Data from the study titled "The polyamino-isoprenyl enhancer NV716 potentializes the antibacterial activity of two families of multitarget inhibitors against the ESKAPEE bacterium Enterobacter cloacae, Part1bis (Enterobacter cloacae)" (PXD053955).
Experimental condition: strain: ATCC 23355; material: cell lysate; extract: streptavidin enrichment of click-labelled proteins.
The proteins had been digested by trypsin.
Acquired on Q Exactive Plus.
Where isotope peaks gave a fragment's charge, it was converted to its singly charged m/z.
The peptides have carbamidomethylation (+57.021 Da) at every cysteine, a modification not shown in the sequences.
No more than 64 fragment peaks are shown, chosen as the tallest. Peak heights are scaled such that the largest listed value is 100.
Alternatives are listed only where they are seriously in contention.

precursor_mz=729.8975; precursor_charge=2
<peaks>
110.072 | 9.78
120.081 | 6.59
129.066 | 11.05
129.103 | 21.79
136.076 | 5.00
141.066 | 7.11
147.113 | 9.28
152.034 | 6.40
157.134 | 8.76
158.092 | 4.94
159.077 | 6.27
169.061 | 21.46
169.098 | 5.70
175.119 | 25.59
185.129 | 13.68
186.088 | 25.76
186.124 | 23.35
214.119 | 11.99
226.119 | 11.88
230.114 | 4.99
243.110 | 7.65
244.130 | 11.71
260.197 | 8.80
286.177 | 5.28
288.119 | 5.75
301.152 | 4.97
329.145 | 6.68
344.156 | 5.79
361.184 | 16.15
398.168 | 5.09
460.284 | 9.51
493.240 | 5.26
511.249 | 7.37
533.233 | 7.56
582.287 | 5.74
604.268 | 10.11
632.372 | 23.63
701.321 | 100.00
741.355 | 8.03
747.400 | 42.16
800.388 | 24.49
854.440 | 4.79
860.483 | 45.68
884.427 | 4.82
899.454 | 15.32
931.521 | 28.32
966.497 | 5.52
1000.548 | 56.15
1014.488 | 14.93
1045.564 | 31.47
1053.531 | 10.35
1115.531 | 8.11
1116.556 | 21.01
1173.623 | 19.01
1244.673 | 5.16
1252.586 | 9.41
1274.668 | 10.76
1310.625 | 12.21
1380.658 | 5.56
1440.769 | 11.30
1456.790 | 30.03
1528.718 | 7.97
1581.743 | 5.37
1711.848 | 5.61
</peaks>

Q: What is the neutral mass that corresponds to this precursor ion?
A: Evaluating 2 × (m/z − 1.00728) gives 1457.780 Da.

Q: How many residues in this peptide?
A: 15 residues long.

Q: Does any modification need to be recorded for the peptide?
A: The answer is no.

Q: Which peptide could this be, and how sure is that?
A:
1) LATGANALDTATAIR (very strong, 99%)

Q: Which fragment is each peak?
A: {"175.119": "y1 +R", "460.284": "y4 +TAI", "632.372": "y6 +TA", "747.400": "y7 +D", "860.483": "y8 +L", "931.521": "y9 +A", "1045.564": "y10 +N", "1173.623": "y12 +GA", "1274.668": "y13 +T", "185.129": "b2 +LA", "286.177": "b3 +T", "158.092": "y1-NH3", "511.249": "b6-NH3", "582.287": "b7-NH3", "157.134": "a2", "226.119": "internal ATA-H2O", "230.114": "internal ATG", "243.110": "internal GAN", "244.130": "internal ATA", "288.119": "internal DTA", "301.152": "internal ATGA", "344.156": "internal TGAN"}

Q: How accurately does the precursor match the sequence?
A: With a calculated m/z of 729.8992, the error comes to -2.3 ppm.

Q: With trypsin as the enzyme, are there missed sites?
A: It has none.

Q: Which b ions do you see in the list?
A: b2 and b3.

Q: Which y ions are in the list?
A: y1, y4, y6, y7, y8, y9, y10, y12 and y13.